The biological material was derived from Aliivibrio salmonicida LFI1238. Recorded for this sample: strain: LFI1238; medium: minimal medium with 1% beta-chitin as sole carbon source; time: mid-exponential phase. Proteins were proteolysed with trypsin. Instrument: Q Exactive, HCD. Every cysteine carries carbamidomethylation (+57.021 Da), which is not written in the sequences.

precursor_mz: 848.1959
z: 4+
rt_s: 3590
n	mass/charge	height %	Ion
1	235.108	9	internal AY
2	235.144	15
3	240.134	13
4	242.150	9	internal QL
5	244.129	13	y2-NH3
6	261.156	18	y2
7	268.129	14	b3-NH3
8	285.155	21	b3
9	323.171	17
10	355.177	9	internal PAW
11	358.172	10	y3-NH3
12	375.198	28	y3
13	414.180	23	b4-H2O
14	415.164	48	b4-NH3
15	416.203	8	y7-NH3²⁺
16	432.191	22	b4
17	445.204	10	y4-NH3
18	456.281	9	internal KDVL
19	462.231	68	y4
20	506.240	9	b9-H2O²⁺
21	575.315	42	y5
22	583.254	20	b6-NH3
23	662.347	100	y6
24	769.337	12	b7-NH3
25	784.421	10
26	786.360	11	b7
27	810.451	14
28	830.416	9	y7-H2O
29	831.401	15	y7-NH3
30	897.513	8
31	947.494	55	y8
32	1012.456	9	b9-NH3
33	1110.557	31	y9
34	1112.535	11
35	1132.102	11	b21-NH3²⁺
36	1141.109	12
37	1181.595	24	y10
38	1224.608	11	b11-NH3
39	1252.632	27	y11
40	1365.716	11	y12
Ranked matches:
  QGVM[Oxidation]PAWKDVLGEEKVQLLAAYVWSLSNNK [very likely, 90%]
Mods: oxidation on M4
Chemical formula: C154H241N39O45S
Theoretical neutral mass: 3388.7489 Da
Error: +1.6 ppm
Cleavages seen: 13 of 29
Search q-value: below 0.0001
Protein match: Cbb3-type cytochrome c oxidase subunit (VSAL_I1566, B6ELT3)
Residues: 295-324
Organism: Aliivibrio salmonicida